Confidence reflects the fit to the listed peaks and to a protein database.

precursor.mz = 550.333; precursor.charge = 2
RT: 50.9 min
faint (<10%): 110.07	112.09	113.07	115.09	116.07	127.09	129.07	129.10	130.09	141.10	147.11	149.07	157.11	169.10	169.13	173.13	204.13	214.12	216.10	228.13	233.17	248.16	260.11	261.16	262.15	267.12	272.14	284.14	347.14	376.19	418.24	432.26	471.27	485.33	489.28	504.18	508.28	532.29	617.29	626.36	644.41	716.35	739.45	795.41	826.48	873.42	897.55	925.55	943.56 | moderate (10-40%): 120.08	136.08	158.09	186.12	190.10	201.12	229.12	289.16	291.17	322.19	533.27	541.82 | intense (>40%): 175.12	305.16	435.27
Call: RAVEGLLSVR
ID confidence: high, 99%
Chemical formula: C47H86N16O14
Intensity explained: 23%
Bond coverage: 6 of 9
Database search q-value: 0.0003
Protein: ParB/RepB/Spo0J family partition protein (GQ588_14810, A0A857DLY3)
Residues: 198-207
Order not fixed by the main ion series: A2-E4, G5-L6
Interpreted peaks:
175.12: y1
644.41: y6
943.56: y9
626.36: b6
739.45: b7
826.48: b8
925.55: b9
157.11: y1-H2O
158.09: y1-NH3
897.55: a9
541.82: precursor-NH3++
112.09: imm(R-NH3)

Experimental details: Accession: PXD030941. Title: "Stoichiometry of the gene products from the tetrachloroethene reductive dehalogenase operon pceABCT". The sample was sourced from Dehalobacter restrictus. Sonication lysis, ultracentrifugation into soluble and membrane fractions, RapiGest, reduction/alkylation, Trypsin/LysC digestion, C18 stage tip; nanoLC C18 150 min gradient on Orbitrap Exploris 480, DDA top10 HCD. The proteins had been digested by trypsin. Setup: Orbitrap Exploris 480, HCD.